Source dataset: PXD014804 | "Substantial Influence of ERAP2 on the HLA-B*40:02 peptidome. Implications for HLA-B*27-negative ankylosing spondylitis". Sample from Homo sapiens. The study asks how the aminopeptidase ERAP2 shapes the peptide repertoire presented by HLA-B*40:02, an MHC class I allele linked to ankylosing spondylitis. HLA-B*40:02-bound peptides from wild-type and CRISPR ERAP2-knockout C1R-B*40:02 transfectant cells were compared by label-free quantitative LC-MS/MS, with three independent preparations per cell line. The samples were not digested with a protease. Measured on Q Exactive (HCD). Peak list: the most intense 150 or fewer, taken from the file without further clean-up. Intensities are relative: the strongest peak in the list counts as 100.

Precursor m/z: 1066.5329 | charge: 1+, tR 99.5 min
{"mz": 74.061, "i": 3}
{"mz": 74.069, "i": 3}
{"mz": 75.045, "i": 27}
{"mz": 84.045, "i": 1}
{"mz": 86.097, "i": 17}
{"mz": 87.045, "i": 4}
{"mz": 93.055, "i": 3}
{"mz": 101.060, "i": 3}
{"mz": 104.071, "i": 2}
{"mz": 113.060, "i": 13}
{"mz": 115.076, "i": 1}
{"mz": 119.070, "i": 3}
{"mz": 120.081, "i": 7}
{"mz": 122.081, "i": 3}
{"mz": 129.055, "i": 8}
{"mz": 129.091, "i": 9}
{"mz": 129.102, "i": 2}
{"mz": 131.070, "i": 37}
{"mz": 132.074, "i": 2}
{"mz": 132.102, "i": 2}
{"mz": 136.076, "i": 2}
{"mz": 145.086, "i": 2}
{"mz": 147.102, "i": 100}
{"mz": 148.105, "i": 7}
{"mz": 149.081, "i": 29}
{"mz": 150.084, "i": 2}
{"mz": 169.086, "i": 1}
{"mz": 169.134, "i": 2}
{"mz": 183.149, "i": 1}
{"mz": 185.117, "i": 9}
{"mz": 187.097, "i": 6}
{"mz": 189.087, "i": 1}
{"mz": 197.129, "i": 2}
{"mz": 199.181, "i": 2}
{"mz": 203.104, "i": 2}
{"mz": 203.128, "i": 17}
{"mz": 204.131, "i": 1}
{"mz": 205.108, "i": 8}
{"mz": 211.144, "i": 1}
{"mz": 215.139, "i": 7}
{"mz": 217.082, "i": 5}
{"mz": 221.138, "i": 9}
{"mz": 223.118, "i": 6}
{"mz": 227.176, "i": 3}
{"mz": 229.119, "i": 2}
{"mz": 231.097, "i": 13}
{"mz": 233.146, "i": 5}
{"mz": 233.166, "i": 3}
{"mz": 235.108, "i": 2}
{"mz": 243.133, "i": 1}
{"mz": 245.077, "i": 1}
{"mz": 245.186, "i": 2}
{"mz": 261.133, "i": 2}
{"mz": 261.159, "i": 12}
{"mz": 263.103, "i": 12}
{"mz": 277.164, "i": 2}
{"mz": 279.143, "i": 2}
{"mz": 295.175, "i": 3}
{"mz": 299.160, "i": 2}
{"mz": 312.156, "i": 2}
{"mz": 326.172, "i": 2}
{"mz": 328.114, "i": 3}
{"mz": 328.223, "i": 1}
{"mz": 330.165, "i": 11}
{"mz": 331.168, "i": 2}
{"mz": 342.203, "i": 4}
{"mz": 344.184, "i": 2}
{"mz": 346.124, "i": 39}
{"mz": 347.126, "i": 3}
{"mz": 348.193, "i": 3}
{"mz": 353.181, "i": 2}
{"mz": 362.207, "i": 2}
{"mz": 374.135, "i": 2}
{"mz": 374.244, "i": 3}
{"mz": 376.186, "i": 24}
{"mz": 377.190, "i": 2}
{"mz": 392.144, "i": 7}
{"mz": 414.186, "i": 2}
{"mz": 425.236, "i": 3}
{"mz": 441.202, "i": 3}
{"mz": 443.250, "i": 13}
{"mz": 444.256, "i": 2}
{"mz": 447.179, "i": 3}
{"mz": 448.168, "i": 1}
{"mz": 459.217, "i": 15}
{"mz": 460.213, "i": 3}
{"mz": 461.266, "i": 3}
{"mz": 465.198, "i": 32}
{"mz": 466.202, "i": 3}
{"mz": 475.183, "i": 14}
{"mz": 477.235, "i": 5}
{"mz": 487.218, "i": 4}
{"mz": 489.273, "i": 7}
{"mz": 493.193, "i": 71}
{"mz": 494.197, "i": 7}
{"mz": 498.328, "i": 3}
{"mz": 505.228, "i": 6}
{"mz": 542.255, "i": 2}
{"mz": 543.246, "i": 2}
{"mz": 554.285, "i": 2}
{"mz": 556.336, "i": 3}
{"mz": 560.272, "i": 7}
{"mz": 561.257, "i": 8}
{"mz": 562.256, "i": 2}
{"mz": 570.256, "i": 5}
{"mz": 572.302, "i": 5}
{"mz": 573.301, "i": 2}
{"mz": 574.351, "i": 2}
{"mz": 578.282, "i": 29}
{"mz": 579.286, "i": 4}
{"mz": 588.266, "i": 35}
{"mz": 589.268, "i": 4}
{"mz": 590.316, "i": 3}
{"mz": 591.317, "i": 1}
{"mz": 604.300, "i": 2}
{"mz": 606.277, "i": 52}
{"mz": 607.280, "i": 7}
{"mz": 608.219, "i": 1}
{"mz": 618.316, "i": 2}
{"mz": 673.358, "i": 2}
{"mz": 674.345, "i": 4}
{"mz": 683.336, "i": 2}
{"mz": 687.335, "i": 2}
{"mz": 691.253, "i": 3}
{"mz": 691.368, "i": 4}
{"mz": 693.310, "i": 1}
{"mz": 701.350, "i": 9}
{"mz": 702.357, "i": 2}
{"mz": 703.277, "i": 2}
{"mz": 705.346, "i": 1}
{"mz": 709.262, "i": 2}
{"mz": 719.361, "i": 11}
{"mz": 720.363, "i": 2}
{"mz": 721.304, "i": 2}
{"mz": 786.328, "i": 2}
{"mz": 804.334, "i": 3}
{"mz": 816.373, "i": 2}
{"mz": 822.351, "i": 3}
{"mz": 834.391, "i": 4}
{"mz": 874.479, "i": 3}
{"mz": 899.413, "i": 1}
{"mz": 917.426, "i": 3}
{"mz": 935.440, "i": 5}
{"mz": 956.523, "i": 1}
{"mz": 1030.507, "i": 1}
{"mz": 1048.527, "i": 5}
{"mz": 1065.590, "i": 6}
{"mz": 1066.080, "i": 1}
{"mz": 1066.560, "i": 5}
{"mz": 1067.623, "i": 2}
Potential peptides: {"TEDFIIDTL": "secure, 99%"}
PTMs: none; Molecular formula: C48H75N9O18; Intensity explained: 47%; Cleavages seen: 7 of 8; Protein: Exosome complex component 10 (EXOSC10, Q01780); Protein positions: 335-343; Precursor neutral mass: 1065.526 Da; Residues the ladder does not order: T1-E2
Interpreted peaks: a(1) (74.06), imm(E-H2O) (84.05), imm(L/I) (86.10), imm(F) (120.08), y(1) (132.10), a(2) (203.10), y(2)-H2O (215.14), b(2) (231.10), y(3)-H2O (330.17), y(3)-H2O M+1 (331.17), int. IID (342.20), b(3) (346.12), b(3) M+1 (347.13), int. EDF-H2O (374.14), int. FII (374.24), int. DFI (376.19), int. DFI M+1 (377.19), int. EDF (392.14), y(4)-H2O (443.25), y(4)-H2O M+1 (444.26), y(4) (461.27), a(4) (465.20), a(4) M+1 (466.20), b(4)-H2O (475.18), int. DFII (489.27), b(4) (493.19), b(4) M+1 (494.20), int. EDFI (505.23), y(5)-H2O (556.34), a(5) (578.28), a(5) M+1 (579.29), b(5)-H2O (588.27), b(5)-H2O M+1 (589.27), b(5) (606.28), b(5) M+1 (607.28), a(6) (691.37), b(6)-H2O (701.35), b(6)-H2O M+1 (702.36), b(6) (719.36), b(6) M+1 (720.36), b(7)-H2O (816.37), b(7) (834.39), b(8)-H2O (917.43), b(8) (935.44), p-H2O (1048.53)